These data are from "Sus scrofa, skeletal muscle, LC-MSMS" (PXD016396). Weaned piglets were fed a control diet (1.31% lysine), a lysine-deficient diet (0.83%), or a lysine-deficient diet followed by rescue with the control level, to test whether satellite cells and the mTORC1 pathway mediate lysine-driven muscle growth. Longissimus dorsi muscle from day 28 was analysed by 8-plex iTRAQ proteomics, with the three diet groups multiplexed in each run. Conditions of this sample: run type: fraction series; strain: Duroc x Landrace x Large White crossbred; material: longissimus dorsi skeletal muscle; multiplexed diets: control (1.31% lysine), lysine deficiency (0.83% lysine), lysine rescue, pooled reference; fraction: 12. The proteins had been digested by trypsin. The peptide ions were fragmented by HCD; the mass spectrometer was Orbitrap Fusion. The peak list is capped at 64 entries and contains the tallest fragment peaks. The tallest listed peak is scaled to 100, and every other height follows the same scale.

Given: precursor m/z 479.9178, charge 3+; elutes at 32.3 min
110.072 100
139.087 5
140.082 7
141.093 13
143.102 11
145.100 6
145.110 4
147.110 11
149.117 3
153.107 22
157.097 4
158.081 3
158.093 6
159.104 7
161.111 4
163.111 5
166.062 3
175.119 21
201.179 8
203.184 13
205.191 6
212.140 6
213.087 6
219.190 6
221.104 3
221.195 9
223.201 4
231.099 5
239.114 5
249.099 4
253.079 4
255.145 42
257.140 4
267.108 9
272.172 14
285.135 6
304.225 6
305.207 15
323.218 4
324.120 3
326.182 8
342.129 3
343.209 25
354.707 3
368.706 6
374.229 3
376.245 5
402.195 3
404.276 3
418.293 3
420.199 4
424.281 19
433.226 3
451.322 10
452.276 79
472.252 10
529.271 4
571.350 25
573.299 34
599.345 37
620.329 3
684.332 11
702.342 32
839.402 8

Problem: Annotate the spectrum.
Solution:
  175.12 y1
  272.17 y2
  343.21 y3
  472.25 y4
  573.30 y5
  702.34 y6
  839.40 y7
  420.20 y7 2+
  452.28 b1
  599.35 b2
  368.71 b3 2+
  433.23 b4 2+
  158.09 y1-NH3
  255.15 y2-NH3
  326.18 y3-NH3
  684.33 y6-H2O
  424.28 a1
  571.35 a2
  213.09 int ET-H2O
  231.10 int ET
  239.11 int HE-CO
  249.10 int HE-H2O
  257.14 int FH-CO
  267.11 int HE
  285.14 int FH
  110.07 imm(H)

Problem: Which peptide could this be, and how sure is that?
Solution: [+304.2054]-FFHETEAPR
Confidence: high

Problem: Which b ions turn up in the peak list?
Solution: b1, b2, b3 and b4.

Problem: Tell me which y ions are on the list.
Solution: y1, y2, y3, y4, y5, y6 and y7.

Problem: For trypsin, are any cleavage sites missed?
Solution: Missed sites: 0.

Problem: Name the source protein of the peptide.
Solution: NADH dehydrogenase [ubiquinone] 1 alpha subcomplex subunit 6 (A0A8D1W6V0), residues 132 to 140; it is shared, with other genes numbering 8.